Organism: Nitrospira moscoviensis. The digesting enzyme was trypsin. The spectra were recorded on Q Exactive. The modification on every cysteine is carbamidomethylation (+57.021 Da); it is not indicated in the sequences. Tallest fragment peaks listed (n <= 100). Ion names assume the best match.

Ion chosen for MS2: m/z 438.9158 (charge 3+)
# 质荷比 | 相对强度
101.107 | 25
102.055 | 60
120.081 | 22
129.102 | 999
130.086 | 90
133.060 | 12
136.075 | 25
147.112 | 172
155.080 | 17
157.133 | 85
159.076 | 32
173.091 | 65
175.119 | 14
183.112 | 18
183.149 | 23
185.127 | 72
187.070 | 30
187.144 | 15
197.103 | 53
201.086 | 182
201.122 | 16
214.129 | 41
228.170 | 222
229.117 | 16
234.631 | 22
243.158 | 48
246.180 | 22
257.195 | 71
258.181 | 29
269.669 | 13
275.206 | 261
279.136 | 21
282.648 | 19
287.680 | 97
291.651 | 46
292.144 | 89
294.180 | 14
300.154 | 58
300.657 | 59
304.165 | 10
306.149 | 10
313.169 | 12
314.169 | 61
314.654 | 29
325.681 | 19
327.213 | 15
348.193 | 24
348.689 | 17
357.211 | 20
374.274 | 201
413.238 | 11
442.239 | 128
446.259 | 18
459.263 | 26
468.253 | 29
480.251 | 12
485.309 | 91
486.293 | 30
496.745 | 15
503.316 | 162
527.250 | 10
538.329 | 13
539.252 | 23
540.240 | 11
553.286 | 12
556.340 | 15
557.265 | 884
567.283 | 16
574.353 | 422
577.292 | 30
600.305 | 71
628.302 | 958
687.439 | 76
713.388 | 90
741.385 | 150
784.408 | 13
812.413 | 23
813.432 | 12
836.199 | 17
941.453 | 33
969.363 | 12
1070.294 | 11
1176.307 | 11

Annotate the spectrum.
| m/z | ion |
|---|---|
| 147.112 | y1 +K |
| 275.206 | y2 +K |
| 374.274 | y3 +V |
| 503.316 | y4 +E |
| 574.353 | y5 +A |
| 287.680 | y5^2 |
| 687.439 | y6 +L |
| 214.129 | b2 +GR |
| 327.213 | b3 +L |
| 442.239 | b4 +D |
| 557.265 | b5 +D |
| 279.136 | b5^2 |
| 628.302 | b6 +A |
| 314.654 | b6^2 |
| 741.385 | b7 +L |
| 129.102 | y1-H2O |
| 130.086 | y1-NH3 |
| 257.195 | y2-H2O |
| 258.181 | y2-NH3 |
| 485.309 | y4-H2O |
| 486.293 | y4-NH3 |
| 243.158 | y4-H2O^2 |
| 556.340 | y5-H2O |
| 197.103 | b2-NH3 |
| 539.252 | b5-H2O |
| 540.240 | b5-NH3 |
| 600.305 | a6 |
| 713.388 | a7 |
| 157.133 | int(AL-CO) |
| 159.076 | int(DA-CO) |
| 173.091 | int(AE-CO) |
| 185.127 | int(AL) |
| 187.070 | int(DA) |
| 201.086 | int(AE) |
| 201.122 | int(LD-CO) |
| 228.170 | int(VK) |
| 229.117 | int(LD) |
| 300.154 | int(DAL) |
| 314.169 | int(LAE) |
| 357.211 | int(EVK) |
| 413.238 | int(LAEV) |
| 101.107 | Imm-K |
| 102.055 | Imm-E |

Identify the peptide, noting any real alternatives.
GRLDDALAEVKK (confidence 99%)